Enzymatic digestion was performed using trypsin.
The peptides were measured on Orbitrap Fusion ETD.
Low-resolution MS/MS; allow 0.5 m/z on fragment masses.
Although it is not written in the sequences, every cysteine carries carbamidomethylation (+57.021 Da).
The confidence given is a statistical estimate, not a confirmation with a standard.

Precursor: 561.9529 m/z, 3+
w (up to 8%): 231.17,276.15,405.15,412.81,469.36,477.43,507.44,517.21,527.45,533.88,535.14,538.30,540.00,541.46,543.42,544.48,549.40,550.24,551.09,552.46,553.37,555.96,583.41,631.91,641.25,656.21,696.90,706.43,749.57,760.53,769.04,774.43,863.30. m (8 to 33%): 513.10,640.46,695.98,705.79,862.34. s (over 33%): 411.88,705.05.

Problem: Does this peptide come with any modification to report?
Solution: The answer is no.

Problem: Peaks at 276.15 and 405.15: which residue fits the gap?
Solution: A residue mass of 129.04, that of glutamate (E), matches the observed gap of 129.00.

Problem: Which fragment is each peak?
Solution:
411.88 → y7++
469.36 → y8++
533.88 → y9++
583.41 → y10++
640.46 → y11++
705.05 → y12++
769.04 → y13++
513.10 → y13+++
276.15 → b2
405.15 → b3
862.34 → b7
695.98 → y12-H2O++
863.30 → b7 isotope

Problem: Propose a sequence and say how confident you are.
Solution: FKENVEDGRASIYR
Assignment confidence: confident